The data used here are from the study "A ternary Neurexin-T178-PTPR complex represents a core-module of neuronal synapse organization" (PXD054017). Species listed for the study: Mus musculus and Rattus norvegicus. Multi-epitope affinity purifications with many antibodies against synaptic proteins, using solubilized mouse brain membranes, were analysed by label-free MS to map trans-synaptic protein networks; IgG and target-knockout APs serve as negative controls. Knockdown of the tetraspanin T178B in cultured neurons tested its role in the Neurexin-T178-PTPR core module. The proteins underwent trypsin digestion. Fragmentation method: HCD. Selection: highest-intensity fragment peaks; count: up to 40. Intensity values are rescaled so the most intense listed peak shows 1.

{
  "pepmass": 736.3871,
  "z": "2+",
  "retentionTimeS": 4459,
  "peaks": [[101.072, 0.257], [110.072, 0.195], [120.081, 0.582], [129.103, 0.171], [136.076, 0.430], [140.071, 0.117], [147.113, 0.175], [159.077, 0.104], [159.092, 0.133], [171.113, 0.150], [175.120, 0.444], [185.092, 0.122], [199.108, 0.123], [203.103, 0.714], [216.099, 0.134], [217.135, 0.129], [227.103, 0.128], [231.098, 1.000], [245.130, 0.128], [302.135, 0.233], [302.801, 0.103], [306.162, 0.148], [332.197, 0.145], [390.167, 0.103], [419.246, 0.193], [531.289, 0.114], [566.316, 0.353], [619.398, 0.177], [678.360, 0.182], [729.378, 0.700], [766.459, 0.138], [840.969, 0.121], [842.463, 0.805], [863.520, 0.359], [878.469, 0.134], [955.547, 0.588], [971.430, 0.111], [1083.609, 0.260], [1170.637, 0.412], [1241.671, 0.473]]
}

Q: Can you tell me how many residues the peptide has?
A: Peptide length = 12 residues.

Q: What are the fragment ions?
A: 175.120 = y1, 306.162 = y2, 419.246 = y3, 566.316 = y4, 729.378 = y5, 842.463 = y6, 955.547 = y7, 1083.609 = y8, 1170.637 = y9, 1241.671 = y10, 231.098 = b2, 302.135 = b3, 203.103 = a2, 159.077 = int. AS, 216.099 = int. SQ, 101.072 = imm(Q), 120.081 = imm(F), 136.076 = imm(Y)

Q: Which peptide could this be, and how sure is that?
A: TEASQLLYFLMR
Estimated confidence: high
Other candidates: none in contention

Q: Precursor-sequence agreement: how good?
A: The calculated m/z comes out at 736.3843, for an error of +3.8 ppm.

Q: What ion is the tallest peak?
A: Peak m/z 231.098 -> b2: the first 2 residues (TE), charge 1+.

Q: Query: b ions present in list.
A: b2 and b3.

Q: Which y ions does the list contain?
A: y1, y2, y3, y4, y5, y6, y7, y8, y9 and y10.